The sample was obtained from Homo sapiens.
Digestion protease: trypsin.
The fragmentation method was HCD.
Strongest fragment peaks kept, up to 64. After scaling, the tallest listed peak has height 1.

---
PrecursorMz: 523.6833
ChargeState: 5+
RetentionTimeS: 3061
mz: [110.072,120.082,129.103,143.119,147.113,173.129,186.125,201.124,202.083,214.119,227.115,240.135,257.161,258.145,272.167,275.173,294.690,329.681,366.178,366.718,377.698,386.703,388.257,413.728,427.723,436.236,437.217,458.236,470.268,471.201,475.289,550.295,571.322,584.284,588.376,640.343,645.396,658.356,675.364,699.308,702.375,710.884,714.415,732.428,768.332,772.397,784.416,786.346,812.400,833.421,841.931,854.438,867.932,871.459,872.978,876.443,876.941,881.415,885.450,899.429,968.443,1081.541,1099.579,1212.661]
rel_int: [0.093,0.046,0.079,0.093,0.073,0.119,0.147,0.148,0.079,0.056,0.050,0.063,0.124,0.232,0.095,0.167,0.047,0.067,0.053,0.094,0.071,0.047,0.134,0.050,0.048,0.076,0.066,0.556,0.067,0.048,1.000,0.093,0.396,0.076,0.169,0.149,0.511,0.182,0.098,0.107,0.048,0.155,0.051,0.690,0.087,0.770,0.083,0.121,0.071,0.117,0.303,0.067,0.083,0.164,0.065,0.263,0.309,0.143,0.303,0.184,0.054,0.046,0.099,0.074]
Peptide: SRVDLSNVLDLHAFDSLSGISLQK [99%]
Bond coverage: 19 of 23
Measured neutral mass: 2613.380 Da
Order not shown by the fragments: S1-D4, L9-D10
Explained peaks:
- y4+, 475.289
- b7+, 772.397
- y7+, 732.428
- b4+, 458.236
- y6+, 645.396
- b5+, 571.322
- b16-NH3++, 876.941
- b16++, 885.450
- b15++, 841.931
- b16-H2O++, 876.443
- y2-NH3+, 258.145
- b6+, 658.356
- y5+, 588.376
- y2+, 275.173
- b8+, 871.459
- b13++, 710.884
- b6-H2O+, 640.343
- internal LS, 201.124
- internal NV-CO, 186.125
- y3+, 388.257
- y2-H2O+, 257.161
- internal LS-CO, 173.129
- b15-NH3++, 833.421
- b10+, 1099.579
- b12++, 675.364
- y7++, 366.718
- H immonium, 110.072
- b10++, 550.295
- b14++, 784.416
- y1-H2O+, 129.103
- internal SN, 202.083
- b8++, 436.236
- b11+, 1212.661
- y1+, 147.113
- b7-H2O++, 377.698
- b6++, 329.681
- b8-NH3+, 854.438
- internal DLHA, 437.217
- internal NV, 214.119
- internal DLH, 366.178
- y7-H2O+, 714.415
- b2-NH3+, 227.115
- internal HAFD, 471.201
- b8-NH3++, 427.723
- b13-NH3++, 702.375
- y5++, 294.690
- b7++, 386.703
- F immonium, 120.082